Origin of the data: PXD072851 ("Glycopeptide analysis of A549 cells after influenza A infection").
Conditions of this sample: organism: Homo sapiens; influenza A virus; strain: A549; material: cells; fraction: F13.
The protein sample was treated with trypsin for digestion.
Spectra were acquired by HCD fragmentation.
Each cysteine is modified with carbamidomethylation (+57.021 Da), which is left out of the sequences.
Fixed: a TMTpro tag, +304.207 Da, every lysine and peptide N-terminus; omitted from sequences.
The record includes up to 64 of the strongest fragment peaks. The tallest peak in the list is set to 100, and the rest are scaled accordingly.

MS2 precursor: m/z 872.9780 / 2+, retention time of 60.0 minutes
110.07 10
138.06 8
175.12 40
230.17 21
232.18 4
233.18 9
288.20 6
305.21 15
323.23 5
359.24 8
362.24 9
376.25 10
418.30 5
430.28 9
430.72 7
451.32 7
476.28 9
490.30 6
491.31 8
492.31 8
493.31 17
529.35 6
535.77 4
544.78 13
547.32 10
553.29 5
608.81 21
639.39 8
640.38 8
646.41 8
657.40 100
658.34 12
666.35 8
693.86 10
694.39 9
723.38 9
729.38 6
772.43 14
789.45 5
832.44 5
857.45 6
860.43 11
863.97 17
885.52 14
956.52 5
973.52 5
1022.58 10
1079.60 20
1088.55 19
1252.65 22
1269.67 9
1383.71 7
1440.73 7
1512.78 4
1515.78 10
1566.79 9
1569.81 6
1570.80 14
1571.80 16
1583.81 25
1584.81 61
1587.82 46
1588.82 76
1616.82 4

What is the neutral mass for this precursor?
1743.941 Da, found by subtracting 1.00728 from the m/z and multiplying the difference by 2.

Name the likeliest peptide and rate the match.
GNW[+3.9949]GHLDQVAALR
Confidence in the match: 90%
Other candidates: nothing close

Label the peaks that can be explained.
y1 (175.12); y2 (288.20); y3 (359.24); y4 (430.28); y5 (529.35); y6 (657.40); y7 (772.43); y8 (885.52); y9 (1022.58); y10 (1079.60); y11 (1269.67); y12 (1383.71); b1 (362.24); b2 (476.28); b4 (723.38); b5 (860.43); b6 (973.52); b7 (1088.55); b7^2 (544.78); b8^2 (608.81); b9^2 (658.34); b10^2 (693.86); b11^2 (729.38); y6-NH3 (640.38); y11-NH3 (1252.65); b7-H2O^2 (535.77); b11-NH3 (1440.73); a5 (832.44); precursor-H2O^2 (863.97); imm. H (110.07); intact tag (305.21)

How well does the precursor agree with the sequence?
The calculated value is m/z 872.9743, and the resulting error is +4.2 ppm.

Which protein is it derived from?
Liver carboxylesterase 1 (CES1, P23141, Homo sapiens), residues 187 to 199.

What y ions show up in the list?
y1, y2, y3, y4, y5, y6, y7, y8, y9, y10, y11 and y12.